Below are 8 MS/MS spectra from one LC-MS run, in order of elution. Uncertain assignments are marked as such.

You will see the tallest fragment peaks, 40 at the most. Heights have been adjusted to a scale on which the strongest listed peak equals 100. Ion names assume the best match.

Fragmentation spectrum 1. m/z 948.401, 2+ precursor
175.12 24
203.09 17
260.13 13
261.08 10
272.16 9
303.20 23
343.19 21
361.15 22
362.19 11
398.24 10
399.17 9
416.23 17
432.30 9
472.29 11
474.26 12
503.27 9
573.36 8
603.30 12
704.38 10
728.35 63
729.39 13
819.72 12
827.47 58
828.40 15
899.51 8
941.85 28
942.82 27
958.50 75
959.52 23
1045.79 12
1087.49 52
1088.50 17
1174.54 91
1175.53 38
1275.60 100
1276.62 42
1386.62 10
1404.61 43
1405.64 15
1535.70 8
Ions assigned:
175.12,y1
303.20,y2
472.29,b5-H2O
603.30,b6
704.38,b7
1174.54,b11
1175.53,b11 13C
Top hit: LGLCCITCTYCSQTCQR [0.40]

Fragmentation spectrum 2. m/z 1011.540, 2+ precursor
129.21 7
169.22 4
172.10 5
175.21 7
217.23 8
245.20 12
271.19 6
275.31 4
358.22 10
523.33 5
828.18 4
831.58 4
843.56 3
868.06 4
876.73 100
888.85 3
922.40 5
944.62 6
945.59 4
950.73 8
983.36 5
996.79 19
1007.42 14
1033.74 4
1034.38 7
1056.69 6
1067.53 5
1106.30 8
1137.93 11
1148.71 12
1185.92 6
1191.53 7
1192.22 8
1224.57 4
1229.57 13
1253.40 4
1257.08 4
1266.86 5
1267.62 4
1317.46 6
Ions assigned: no assignments
Top hit: none found

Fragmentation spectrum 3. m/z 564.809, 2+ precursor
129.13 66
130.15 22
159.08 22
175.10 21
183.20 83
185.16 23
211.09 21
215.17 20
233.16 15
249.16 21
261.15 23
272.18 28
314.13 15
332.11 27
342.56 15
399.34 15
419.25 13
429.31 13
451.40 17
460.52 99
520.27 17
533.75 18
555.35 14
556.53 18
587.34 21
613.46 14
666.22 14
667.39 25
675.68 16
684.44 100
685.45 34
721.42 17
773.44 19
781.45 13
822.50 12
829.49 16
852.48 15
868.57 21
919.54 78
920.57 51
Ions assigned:
175.10,y1
233.16,a2
261.15,b2
314.13,b3-H2O
332.11,b3
399.34,y7 2+
587.34,y5
667.39,y6-NH3
684.44,y6
685.45,y6 13C
868.57,y8
Top hit: EMAIPVLEAR [0.80]

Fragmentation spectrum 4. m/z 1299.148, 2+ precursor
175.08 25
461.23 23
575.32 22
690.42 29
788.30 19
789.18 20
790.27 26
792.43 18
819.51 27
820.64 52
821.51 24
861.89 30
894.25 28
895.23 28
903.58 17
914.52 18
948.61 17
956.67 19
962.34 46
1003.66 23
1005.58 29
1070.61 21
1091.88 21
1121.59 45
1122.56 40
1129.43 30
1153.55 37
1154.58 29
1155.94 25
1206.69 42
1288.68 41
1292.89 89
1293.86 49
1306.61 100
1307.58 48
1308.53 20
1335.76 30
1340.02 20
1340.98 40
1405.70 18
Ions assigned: no assignments
Top hit: unknown

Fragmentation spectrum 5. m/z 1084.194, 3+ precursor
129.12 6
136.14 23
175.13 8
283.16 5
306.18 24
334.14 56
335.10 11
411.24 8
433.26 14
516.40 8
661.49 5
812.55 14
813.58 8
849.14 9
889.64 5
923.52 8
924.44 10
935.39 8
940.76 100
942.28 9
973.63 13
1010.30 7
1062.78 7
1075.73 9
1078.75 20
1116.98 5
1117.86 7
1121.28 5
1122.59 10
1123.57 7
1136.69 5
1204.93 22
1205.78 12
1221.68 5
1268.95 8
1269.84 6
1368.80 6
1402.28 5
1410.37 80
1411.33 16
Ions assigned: no assignments
Top hit: none found

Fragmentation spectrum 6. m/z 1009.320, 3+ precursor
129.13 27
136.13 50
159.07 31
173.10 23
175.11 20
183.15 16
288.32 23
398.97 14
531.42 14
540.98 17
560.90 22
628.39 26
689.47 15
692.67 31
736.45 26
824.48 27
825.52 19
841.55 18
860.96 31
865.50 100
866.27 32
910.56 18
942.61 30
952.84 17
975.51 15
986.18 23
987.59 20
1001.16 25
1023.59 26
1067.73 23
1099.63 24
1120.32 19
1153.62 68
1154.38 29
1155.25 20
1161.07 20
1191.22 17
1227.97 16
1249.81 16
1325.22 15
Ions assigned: no assignments
Top hit: unassigned

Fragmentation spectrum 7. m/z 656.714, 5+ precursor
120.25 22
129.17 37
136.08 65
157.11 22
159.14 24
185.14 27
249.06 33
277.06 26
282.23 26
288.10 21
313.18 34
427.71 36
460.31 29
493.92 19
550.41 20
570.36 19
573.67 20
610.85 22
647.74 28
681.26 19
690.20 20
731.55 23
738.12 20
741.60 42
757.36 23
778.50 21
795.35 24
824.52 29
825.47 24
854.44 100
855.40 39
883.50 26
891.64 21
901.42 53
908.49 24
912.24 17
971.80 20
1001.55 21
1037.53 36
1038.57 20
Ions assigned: no assignments
Top hit: no reliable match

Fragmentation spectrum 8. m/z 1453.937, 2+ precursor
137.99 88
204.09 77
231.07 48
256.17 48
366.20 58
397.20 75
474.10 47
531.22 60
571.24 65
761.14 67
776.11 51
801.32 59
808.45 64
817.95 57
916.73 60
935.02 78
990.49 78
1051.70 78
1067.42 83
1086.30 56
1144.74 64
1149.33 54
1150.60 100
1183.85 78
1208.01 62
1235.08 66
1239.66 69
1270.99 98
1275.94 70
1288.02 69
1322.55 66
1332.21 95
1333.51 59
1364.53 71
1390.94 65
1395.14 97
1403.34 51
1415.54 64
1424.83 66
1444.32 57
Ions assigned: no assignments
Top hit: no reliable match

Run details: Sample source (organism): Mus musculus. Conditions of this sample: strain: TX1072 female embryonic stem cell line or derived clone; material: embryonic stem cell nuclear extract; extract: anti-FLAG immunoprecipitation, on-bead digest. Protease for the digest: trypsin. Spectra from Orbitrap Fusion, fragmentation method HCD. Fragment masses are of low resolution, good to about 0.5 m/z.